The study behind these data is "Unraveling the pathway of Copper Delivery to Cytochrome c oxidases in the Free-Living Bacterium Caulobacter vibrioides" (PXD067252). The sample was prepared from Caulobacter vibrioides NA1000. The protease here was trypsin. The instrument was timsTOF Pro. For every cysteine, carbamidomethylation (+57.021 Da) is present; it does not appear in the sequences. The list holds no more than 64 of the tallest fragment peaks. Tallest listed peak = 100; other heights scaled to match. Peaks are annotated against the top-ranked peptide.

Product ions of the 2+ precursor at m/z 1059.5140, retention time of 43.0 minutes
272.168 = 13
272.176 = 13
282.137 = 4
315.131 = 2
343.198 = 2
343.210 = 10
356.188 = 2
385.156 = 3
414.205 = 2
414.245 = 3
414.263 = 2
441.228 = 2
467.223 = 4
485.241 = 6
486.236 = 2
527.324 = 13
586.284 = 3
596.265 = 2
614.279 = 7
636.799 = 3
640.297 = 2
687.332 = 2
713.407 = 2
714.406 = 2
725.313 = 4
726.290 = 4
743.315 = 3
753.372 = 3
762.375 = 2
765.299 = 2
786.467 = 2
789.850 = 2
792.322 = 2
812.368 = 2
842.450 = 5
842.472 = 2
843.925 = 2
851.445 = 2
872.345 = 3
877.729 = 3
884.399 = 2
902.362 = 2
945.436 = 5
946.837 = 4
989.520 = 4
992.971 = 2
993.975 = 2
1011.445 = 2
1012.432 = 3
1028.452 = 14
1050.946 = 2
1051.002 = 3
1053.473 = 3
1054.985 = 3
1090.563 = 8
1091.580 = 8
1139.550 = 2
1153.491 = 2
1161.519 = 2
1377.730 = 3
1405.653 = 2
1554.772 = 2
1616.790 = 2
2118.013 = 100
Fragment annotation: y2 (272.168), y3 (343.210), y4 (414.245), y5 (527.324), y6 (713.407), y7 (842.450), y8 (989.520), y9 (1090.563), y17^2+ (945.436), b4 (414.205), b5 (485.241), b6 (614.279), b7 (743.315), b10 (1028.452), y14-17 (1616.790), y15-18^2+ (843.925), b5-18 (467.223), b6-18 (596.265), b7-18 (725.313), b7-17 (726.290), b10-17 (1011.445), a6 (586.284), parent-17^2+ (1051.002), parent (2118.013), int NAE (315.131)
Peptide call: EVANAEEEGVTFEWLAAPR
ID confidence: 99%
Elemental formula: C94H140N24O32; Theoretical neutral mass: 2117.0065 Da; Error: +3.3 ppm; Explained intensity: 67%; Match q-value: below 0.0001; Source protein: Glutamate synthase (NADPH) small chain GltD (gltD, A0A0H3CCY2); Residues: 333-351; Measured neutral mass: 2117.013 Da; Order not fixed by the main ion series: E1-V2, A3-N4, E8-V10, P18-R19